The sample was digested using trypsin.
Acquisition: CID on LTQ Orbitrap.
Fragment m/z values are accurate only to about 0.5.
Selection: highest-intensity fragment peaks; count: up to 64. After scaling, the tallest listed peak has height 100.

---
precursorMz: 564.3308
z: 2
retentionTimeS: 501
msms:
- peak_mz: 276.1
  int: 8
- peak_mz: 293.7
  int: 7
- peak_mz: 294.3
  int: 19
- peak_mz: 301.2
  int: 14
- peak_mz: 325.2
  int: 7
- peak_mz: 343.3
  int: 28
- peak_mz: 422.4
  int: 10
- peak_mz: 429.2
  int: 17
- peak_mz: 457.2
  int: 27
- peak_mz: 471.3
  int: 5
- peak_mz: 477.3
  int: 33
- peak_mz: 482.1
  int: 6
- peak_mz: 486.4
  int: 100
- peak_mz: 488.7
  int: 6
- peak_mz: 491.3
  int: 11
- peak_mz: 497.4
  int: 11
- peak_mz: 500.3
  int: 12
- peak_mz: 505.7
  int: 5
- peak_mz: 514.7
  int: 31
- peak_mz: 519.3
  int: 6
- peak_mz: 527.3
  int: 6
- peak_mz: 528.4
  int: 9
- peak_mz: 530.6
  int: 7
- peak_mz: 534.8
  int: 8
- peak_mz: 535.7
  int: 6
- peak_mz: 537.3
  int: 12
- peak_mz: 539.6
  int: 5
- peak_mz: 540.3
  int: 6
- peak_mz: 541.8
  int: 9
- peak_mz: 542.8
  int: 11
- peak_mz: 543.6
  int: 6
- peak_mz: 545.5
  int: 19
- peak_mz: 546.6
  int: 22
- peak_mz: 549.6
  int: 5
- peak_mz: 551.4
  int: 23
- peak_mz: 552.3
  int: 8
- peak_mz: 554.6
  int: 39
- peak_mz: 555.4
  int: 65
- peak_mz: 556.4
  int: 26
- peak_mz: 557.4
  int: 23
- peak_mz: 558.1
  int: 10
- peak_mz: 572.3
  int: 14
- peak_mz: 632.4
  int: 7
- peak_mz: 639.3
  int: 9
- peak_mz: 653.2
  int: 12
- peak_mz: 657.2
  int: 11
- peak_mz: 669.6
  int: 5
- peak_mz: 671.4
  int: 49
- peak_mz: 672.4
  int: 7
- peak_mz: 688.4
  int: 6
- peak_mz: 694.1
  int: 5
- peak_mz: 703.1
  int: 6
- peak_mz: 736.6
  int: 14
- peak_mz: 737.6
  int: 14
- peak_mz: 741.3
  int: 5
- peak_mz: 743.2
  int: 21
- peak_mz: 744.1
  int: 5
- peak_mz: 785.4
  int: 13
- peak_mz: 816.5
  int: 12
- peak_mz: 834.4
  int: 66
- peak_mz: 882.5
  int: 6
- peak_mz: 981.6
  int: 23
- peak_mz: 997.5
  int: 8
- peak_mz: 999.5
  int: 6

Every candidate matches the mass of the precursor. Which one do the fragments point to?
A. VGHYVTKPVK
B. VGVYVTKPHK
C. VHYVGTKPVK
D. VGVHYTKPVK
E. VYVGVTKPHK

Candidate A.

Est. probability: 99%
Fragment assignments:
  276.1 b3-H2O
  294.3 b3
  325.2 y3-H2O
  343.3 y3
  429.2 a4
  457.2 b4
  471.3 y4
  477.3 y8-H2O++
  486.4 y8++
  514.7 y9++
  555.4 p-H2O++
  572.3 y5
  639.3 b6-H2O
  657.2 b6
  671.4 y6
  672.4 y6 isotope
  785.4 b7
  816.5 y7-H2O
  834.4 y7
  882.5 b8
  981.6 b9